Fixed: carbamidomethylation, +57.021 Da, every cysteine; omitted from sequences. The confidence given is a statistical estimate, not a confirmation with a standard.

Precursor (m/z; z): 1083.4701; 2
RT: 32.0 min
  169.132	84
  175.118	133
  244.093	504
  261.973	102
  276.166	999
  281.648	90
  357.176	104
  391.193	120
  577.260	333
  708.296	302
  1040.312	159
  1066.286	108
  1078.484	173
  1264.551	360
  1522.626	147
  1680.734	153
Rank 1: GGEIEGTGSNGEELQMADDTR
P(correct): 99%
Close rivals: none close
Precursor mass error: +3.6 ppm
Neutral mass: 2164.926 Da
Stretches of unproven order: G1-E3, E5-T7, G8-N10, G11-E12, E13-Q15, A17-D18
Fragment assignments: 175.118 y1; 244.093 b3; 276.166 y2; 357.176 b4; 391.193 y3; 577.260 y5; 708.296 y6; 1078.484 y9; 1264.551 y11; 1522.626 y14

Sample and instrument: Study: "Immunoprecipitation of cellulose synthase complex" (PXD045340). Organism: Arabidopsis thaliana. Conditions of this sample: material: seedlings; genotype: expressing LTi6b-GFP; treatment: control bait LTi6b-GFP; time: 10 days old; extract: GFP-Trap immunoprecipitation, on-bead trypsin digest. Digestion enzyme: trypsin. The spectra come from Q Exactive, and fragmentation was by HCD.